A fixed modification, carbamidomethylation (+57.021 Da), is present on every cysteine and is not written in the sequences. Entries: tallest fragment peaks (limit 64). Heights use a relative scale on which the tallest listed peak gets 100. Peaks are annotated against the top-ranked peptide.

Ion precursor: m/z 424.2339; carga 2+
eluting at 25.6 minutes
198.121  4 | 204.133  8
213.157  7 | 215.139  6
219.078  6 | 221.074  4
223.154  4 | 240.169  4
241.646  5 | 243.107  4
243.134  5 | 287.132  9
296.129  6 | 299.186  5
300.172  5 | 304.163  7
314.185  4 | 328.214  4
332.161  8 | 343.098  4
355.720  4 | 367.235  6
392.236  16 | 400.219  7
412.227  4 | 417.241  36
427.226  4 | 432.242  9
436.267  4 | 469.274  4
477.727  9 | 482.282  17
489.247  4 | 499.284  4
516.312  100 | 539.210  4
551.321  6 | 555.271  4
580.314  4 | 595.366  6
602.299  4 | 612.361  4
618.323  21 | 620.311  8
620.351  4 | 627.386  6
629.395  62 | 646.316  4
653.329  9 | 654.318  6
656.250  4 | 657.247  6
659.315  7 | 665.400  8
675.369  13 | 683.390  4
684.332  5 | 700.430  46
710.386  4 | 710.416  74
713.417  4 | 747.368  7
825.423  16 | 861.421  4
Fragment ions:
- y4, 516.312
- y5, 629.395
- y6, 700.430
- y3, 417.241
- p-64^2+, 392.236
- y2-17, 287.132
- b3, 332.161
- y3-17, 400.219
- internal LV, 213.157
- y2, 304.163
- b2, 219.078
- internal LE-28, 215.139
- internal LE, 243.134
- y4-17, 499.284
- y5-17, 612.361
Assignment: M[Oxidation]ALVLER
Confidence in the match: 99%
PTMs: oxidation on M1; Calculated monoisotopic mass: 846.4633 Da; Intensity explained: 47%; Backbone bonds with an ion: 5 of 6; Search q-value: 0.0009; Protein's organism: Homo sapiens; Stretches of unproven order: E6-R7

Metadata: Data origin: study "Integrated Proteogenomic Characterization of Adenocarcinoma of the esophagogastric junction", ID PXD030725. This one is from Homo sapiens. Conditions of this sample: material: esophagogastric junction tissue. Protein digestion was performed with trypsin. Mass spectrometer used: autoflex.